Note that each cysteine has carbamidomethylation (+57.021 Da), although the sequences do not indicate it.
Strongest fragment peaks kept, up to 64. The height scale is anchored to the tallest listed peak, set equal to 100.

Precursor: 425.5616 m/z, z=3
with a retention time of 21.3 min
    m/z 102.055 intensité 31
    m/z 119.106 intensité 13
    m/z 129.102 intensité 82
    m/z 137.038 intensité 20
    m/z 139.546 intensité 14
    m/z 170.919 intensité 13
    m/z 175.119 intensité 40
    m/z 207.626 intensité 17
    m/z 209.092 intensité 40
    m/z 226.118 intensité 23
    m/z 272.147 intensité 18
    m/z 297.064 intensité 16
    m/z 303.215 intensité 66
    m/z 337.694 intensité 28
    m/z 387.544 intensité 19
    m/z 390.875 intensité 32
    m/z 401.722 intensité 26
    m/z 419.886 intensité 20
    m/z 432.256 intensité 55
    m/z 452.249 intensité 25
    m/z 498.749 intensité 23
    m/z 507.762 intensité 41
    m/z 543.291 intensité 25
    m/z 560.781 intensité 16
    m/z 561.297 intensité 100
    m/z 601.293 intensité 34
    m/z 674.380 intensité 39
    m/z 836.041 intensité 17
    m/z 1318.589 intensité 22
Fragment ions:
y1+	175.119
y2+	303.215
y3+	432.256
y4+	561.297
y5+	674.380
y5++	337.694
y7++	401.722
y8++	452.249
y10+++	387.544
b6+	601.293
y3-H2O++	207.626
y4-H2O+	543.291
y4-H2O++	272.147
y9-H2O++	507.762
b2-NH3+	226.118
prec-NH3+++	419.886
Imm-E	102.055
Proposed peptide: NKETGALEEKR - confident, 98%
Modified residues: none | Monoisotopic mass: 1273.6626 Da | Precursor mass error: +0.3 ppm

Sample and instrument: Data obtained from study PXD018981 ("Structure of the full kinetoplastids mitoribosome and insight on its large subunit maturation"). The study covers Leishmania tarentolae and Trypanosoma cruzi cruzi. Proteins precipitated in cold ammonium acetate/methanol, digested with trypsin, analysed by nanoLC-MS/MS on a Q Exactive Plus with EASY-nanoLC 1000, label-free. Cleavage enzyme: trypsin.